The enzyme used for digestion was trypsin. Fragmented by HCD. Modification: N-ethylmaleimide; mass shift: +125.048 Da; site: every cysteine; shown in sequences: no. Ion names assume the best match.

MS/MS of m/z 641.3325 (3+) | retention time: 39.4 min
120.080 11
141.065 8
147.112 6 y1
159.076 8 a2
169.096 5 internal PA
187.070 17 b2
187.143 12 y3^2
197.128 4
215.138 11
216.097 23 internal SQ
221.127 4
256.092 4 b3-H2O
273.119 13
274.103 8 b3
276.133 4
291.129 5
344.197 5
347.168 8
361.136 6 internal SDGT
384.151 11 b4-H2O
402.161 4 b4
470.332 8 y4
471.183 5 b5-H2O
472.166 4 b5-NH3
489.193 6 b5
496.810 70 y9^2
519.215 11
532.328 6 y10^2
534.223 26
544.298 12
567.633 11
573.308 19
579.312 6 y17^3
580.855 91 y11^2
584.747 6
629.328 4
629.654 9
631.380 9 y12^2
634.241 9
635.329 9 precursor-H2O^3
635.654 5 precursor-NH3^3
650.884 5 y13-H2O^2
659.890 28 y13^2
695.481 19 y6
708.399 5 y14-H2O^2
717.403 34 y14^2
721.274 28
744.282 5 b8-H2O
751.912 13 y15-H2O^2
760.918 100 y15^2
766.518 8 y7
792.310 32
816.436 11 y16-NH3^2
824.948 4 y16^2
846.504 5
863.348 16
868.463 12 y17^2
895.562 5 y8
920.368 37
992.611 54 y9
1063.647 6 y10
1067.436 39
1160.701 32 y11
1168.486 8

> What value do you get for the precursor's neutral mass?
The m/z less the proton mass (1.00728), all multiplied by 3, is 1920.976 Da.

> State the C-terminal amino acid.
Lysine, written K.

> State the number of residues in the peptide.
19 residues in total.

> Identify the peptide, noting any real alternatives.
ADSQSDGTPAPEAPKPIIK (0.99)